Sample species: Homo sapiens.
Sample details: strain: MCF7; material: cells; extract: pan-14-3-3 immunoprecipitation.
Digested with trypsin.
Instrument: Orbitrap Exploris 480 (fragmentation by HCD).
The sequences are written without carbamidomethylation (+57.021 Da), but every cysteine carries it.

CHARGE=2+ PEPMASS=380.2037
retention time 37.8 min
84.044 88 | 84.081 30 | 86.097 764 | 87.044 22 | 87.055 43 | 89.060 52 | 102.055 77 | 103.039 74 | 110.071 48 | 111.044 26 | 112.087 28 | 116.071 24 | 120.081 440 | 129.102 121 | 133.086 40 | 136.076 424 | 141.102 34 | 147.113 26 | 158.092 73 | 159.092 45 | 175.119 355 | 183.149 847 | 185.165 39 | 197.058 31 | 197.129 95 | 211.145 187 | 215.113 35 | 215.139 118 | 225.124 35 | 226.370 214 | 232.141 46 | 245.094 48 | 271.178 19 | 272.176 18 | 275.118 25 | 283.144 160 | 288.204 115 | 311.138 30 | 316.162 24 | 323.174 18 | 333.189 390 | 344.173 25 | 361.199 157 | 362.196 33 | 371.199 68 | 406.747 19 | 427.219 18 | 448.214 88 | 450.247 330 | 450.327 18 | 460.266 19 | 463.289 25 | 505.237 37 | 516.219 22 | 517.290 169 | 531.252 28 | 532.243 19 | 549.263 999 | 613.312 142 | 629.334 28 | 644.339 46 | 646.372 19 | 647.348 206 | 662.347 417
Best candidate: PITDTGR
Conf.: 99%
Molecular formula: C31H54N10O12; Calculated monoisotopic mass: 758.3923 Da; Backbone bonds with an ion: 6 of 6; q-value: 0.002; Source protein: Inosine-5'-monophosphate dehydrogenase 2 (IMPDH2, P12268); Position in protein: 143-149; Taxon: Homo sapiens; Neutral mass: 758.393 Da; Termini: one end was not made by the enzyme; Order taken from the database: none
Matched peaks:
86.097,imm. L/I
112.087,imm. R-NH3
158.092,y1-NH3+
175.119,y1+
183.149,a2+
197.129,internal IT-H2O
211.145,b2+
215.113,y2-NH3+
215.139,internal IT
232.141,y2+
316.162,y3-NH3+
333.189,y3+
371.199,precursor-H2O++
427.219,b4+
448.214,y4+
531.252,y5-H2O+
549.263,y5+
644.339,y6-H2O+
662.347,y6+